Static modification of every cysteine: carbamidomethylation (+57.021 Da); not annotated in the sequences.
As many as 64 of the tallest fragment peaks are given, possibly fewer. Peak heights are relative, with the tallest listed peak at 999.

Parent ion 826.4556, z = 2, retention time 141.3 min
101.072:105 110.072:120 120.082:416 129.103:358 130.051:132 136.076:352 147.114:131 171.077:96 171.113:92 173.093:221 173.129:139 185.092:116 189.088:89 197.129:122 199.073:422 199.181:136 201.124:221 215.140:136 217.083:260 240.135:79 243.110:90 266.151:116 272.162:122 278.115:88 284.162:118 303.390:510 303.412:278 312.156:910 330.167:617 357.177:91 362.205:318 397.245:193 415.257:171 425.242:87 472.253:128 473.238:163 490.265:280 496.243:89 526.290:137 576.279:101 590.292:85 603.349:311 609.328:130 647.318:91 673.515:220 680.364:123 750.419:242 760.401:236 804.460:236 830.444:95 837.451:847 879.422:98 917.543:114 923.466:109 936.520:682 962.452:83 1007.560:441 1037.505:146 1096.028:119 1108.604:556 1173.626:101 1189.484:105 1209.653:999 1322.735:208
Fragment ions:
147.11: y1 +K
362.21: y3 +NT
490.27: y4 +Q
603.35: y5 +L
750.42: y6 +F
837.45: y7 +S
936.52: y8 +V
1007.56: y9 +A
1108.60: y10 +T
1209.65: y11 +T
1322.74: y12 +I
217.08: b2 +ES
330.17: b3 +L
129.10: y1-H2O
472.25: y4-H2O
473.24: y4-NH3
199.07: b2-H2O
312.16: b3-H2O
425.24: b4-H2O
526.29: b5-H2O
189.09: a2
171.11: AV internal
173.09: TA internal
173.13: SL-CO internal
197.13: IT-H2O internal
201.12: SL internal
215.14: IT internal
243.11: QN internal
272.16: TAV internal
415.26: SLIT internal
101.07: immonium Q
120.08: immonium F
Best hit: ESLITTAVSFLQNTK [very strong]
Mods: none | Mass error: +8.3 ppm | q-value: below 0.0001 | Organism: Drosophila melanogaster

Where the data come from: Sample origin: Drosophila melanogaster. The proteins were cleaved with trypsin. Dissociation method: HCD.